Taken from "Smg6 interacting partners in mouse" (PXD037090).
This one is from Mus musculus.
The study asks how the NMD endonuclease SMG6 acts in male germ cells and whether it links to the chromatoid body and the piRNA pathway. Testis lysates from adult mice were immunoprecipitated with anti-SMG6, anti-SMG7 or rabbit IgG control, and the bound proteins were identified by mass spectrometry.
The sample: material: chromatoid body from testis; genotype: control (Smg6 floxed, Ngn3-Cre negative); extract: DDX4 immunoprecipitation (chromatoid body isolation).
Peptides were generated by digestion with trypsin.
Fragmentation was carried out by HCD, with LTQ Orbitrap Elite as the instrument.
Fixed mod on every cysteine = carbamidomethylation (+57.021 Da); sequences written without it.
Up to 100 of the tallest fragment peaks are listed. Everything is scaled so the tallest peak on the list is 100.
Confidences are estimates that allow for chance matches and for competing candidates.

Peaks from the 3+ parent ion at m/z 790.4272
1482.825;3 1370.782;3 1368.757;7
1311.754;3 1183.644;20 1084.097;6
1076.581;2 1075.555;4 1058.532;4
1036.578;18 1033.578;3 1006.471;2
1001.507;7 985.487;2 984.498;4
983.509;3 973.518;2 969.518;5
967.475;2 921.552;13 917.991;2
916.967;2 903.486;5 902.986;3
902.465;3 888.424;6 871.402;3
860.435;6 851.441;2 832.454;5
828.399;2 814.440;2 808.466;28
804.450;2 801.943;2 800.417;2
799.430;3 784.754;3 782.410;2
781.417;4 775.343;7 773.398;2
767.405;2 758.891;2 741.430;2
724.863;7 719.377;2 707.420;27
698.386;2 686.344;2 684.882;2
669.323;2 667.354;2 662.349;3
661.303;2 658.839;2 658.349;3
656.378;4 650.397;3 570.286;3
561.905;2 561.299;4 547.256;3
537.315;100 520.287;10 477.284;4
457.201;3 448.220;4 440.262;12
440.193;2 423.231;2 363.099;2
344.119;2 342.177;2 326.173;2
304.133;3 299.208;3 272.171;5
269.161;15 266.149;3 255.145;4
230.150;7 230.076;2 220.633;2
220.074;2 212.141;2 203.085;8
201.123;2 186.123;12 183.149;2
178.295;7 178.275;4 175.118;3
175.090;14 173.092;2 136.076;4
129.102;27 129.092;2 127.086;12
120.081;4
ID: AMTKDNNLLGKFDLTGIPPAPR [confident, 99%]
PTMs: none
Calculated mass: 2368.2573 Da
Precursor mass error: +1.0 ppm
Order not fixed by the main ion series: A1-M2, P19-A20
What each peak is: 537.315 -> y5; 808.466 -> y8; 707.420 -> y7; 1183.644 -> y11; 1036.578 -> y10; 269.161 -> y5++; 175.090 -> a2; 921.552 -> y9; 186.123 -> int. GK; 440.262 -> y4; 520.287 -> y5-NH3; 203.085 -> b2; 1001.507 -> b9; 1368.757 -> y13; 775.343 -> b7; 724.863 -> b13++; 230.150 -> int. TK; 1084.097 -> y20++; 888.424 -> b8; 860.435 -> b16++; 903.486 -> y17-NH3++; 969.518 -> y18++; 272.171 -> y2; 984.498 -> b9-NH3; 781.417 -> b14++; 120.081 -> F immonium; 1058.532 -> b10; 656.378 -> y12++; 448.220 -> int. GKFD; 255.145 -> y2-NH3; 650.397 -> y6; 871.402 -> b8-NH3; 304.133 -> b3; 784.754 -> prec-NH3+++; 1311.754 -> y12; 1033.578 -> y19++; 457.201 -> int. DNNL; 266.149 -> int. PPA; 983.509 -> b9-H2O; 547.256 -> b5; 658.349 -> b12-H2O++; 299.208 -> int. LGK; 175.118 -> y1; 684.882 -> y13++; 212.141 -> int. TK-H2O; 667.354 -> b12++; 851.441 -> b16-H2O++; 423.231 -> y4-NH3; 344.119 -> int. DNN; 230.076 -> int. DN; 916.967 -> b17++; 973.518 -> a9; 661.303 -> b6; 658.839 -> b12-NH3++; 342.177 -> int. NNL; 220.633 -> y4++; 741.430 -> y14++